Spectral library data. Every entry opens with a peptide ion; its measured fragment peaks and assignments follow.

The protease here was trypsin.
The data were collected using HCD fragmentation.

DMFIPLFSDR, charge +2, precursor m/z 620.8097
- 129.102 | 9
- 130.065 | 7
- 136.076 | 11
- 159.094 | 4
- 171.077 | 10
- 175.119 | 13 (y1)
- 183.150 | 8 (int. IP-CO)
- 207.114 | 6
- 211.145 | 4 (int. IP)
- 212.102 | 4
- 219.080 | 35 (a2)
- 228.136 | 5
- 233.165 | 11
- 247.075 | 51 (b2)
- 367.695 | 5 (y6++)
- 394.145 | 27 (b3)
- 524.250 | 7 (y4)
- 637.335 | 5 (y5)
- 734.386 | 100 (y6)
- 847.470 | 11 (y7)
- 950.482 | 4
- 994.549 | 10 (y8)
- 1010.684 | 4
- 1014.015 | 4
Probability: 99%